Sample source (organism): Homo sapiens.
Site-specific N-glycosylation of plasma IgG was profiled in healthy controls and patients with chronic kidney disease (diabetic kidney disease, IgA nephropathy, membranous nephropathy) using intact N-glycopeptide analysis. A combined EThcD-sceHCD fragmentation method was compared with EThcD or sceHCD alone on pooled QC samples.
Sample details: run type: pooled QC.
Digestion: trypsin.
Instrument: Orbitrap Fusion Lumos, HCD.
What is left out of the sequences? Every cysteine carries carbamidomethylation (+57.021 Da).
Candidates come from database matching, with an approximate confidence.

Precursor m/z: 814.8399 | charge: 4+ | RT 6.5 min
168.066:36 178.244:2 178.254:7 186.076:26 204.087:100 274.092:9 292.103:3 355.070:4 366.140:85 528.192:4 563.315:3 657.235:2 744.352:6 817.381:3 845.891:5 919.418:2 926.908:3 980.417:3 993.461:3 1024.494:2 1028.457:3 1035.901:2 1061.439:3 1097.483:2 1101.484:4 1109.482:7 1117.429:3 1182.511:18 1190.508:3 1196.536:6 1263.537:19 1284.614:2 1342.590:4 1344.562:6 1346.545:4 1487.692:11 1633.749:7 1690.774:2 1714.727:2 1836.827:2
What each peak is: ox HexNAc-2H2O 168.066 | ox HexNAc-H2O 186.076 | ox HexNAc 204.087 | ox HexHexNAc 366.140 | ox Hex2HexNAc 528.192 | y5 563.315 | Y1^2 744.352 | b7-H2O 817.381 | Y2^2 845.891 | Y3^2 926.908 | y9 993.461 | Y0 1284.614 | Y1 1487.692 | Y1+Fuc 1633.749 | Y2 1690.774 | Y2+Fuc 1836.827
ID: YKNNSDISSTR, glycosylated (about 1972 Da of glycan, composition uncertain) (strong)
Measured neutral mass: 3255.330 Da